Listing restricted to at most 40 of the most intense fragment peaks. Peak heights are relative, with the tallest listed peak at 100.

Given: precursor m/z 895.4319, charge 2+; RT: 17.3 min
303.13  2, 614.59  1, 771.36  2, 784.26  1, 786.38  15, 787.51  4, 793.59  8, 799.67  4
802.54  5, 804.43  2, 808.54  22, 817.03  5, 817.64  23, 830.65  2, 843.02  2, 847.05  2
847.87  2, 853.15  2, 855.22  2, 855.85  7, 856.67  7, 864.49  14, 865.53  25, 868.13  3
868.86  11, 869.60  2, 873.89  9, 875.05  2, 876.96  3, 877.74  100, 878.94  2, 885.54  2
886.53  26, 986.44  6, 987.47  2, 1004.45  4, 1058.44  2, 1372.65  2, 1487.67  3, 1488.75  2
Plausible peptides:
- GETGLRGDTGNTGRDGAR [90%]
Formula: C68H116N28O29; Monoisotopic mass: 1788.8463 Da; Intensity explained: 30%; Cleavages seen: 6 of 17; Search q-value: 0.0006; Protein match: Collagen alpha-2(I) chain (Col1a2, Q01149); Residues: 664-681
Matched peaks: y3 = 303.13; y10 = 1004.45; y16^2 = 802.54; b8 = 786.38; b11 = 1058.44; b14 = 1372.65; b15 = 1487.67; b17^2 = 808.54; y10-H2O = 986.44; y16-H2O^2 = 793.59; parent-H2O^2 = 886.53; b8 isotope = 787.51; b15 isotope = 1488.75

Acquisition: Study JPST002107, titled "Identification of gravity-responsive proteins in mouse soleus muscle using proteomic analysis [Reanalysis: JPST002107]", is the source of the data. The analysed material came from Mus musculus. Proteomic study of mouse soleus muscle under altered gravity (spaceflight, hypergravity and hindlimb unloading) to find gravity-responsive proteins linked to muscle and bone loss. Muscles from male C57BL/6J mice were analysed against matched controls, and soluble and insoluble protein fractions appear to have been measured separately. The proteins had been digested by trypsin. These are CID spectra acquired on LTQ Orbitrap Elite. Low-resolution MS/MS; allow 0.5 m/z on fragment masses.